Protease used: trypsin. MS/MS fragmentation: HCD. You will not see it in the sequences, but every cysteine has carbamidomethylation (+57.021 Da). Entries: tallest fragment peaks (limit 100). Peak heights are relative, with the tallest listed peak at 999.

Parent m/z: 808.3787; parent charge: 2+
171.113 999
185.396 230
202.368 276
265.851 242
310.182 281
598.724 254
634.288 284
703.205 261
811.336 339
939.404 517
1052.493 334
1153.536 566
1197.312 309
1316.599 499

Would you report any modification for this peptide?
No.

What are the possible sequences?
* AVEYTLQNEEEYK - 99%

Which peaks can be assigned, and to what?
171.113 (b2) | 939.404 (y7) | 1052.493 (y8) | 1153.536 (y9) | 1316.599 (y10)

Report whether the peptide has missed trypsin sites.
No missed cleavages.

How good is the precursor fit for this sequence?
Taking 808.3779 as the calculated m/z, the error equals +0.9 ppm.

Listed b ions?
b2.